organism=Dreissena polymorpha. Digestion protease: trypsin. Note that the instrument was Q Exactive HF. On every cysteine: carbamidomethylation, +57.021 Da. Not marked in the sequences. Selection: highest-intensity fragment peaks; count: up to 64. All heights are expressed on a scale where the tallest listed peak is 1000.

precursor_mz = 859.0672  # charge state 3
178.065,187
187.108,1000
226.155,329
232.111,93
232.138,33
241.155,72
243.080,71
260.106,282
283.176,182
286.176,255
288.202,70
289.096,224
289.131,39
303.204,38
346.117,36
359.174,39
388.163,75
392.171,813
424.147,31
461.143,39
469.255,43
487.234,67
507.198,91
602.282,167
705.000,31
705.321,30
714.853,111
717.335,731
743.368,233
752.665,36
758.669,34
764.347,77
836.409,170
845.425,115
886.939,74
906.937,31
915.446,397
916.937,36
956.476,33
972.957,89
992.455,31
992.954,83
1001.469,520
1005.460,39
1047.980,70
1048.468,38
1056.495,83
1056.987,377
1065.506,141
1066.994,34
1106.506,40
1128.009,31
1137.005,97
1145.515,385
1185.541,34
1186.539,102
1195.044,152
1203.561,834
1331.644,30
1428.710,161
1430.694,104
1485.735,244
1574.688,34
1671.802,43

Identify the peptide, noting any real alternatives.
#1 SVVCQGDGTWGPKPTCKPLDCGR - 99%

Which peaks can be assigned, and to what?
* 232.14 = y2 +GR
* 392.17 = y3 +C
* 507.20 = y4 +D
* 717.34 = y6 +PL
* 359.17 = y6 2+
* 845.43 = y7 +K
* 1005.46 = y8 +C
* 1106.51 = y9 +T
* 1203.56 = y10 +P
* 602.28 = y10 2+
* 1331.64 = y11 +K
* 1428.71 = y12 +P
* 714.85 = y12 2+
* 1485.74 = y13 +G
* 743.37 = y13 2+
* 1671.80 = y14 +W
* 836.41 = y14 2+
* 886.94 = y15 2+ +T
* 915.45 = y16 2+ +G
* 972.96 = y17 2+ +D
* 1001.47 = y18 2+ +G
* 1065.51 = y19 2+ +Q
* 1145.52 = y20 2+ +C
* 1195.04 = y21 2+ +V
* 187.11 = b2 +SV
* 286.18 = b3 +V
* 1185.54 = y10-H2O
* 1186.54 = y10-NH3
* 906.94 = y16-NH3 2+
* 992.46 = y18-H2O 2+
* 992.95 = y18-NH3 2+
* 1056.50 = y19-H2O 2+
* 1056.99 = y19-NH3 2+
* 1137.01 = y20-NH3 2+
* 226.16 = int. PK
* 232.11 = int. VC-CO
* 260.11 = int. VC
* 283.18 = int. GPK
* 289.10 = int. CQ
* 289.13 = int. CK
* 346.12 = int. CQG
* 388.16 = int. VCQ
* 461.14 = int. CQGD
* 469.26 = int. WGPK
* 487.23 = int. VVCQ

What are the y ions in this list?
y2, y3, y4, y6, y7, y8, y9, y10, y11, y12, y13, y14, y15, y16, y17, y18, y19, y20 and y21.